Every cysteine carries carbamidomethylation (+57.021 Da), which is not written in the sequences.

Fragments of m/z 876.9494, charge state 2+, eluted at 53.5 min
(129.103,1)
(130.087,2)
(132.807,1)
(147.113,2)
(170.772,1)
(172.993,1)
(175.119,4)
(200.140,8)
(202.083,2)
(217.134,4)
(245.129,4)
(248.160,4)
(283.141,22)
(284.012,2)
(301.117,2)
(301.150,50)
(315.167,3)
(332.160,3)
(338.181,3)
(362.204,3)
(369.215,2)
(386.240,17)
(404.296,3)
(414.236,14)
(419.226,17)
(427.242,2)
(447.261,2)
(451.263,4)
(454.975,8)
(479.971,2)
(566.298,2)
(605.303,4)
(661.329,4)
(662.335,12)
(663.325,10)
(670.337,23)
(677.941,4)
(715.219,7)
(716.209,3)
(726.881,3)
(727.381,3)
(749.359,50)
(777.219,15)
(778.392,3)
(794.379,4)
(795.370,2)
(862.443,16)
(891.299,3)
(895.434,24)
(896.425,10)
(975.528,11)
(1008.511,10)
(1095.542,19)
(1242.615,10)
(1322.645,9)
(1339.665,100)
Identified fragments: 1339.665 -> y11, 301.150 -> b3, 895.434 -> y7, 670.337 -> y11^2, 283.141 -> b3-H2O, 1095.542 -> y9, 386.240 -> a4, 414.236 -> b4, 662.335 -> y5-H2O, 1008.511 -> y8, 1242.615 -> y10, 1322.645 -> y11-NH3, 217.134 -> internal-PF-CO, 661.329 -> y11-H2O^2, 794.379 -> y6, 451.263 -> y3, 175.119 -> y1, 245.129 -> internal-PF, 315.167 -> internal-SNL, 332.160 -> internal-PFS, 338.181 -> y2, 727.381 -> b7-H2O, 726.881 -> y12^2, 202.083 -> internal-SN, 566.298 -> y4
Ranked matches:
- VSNLPFSLTNNDLYR: 0.99
Formula: C78H121N21O25
Calculated mass: 1751.8842 Da
Precursor error: -0.0 ppm
Share of listed intensity explained: 64%
Source protein: Zinc finger CCHC-type and RNA-binding motif-containing protein 1 (ZCRB1, Q8TBF4)
Protein positions: 14-28

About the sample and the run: The specimen is from Homo sapiens. The experiment used HCD for fragmentation.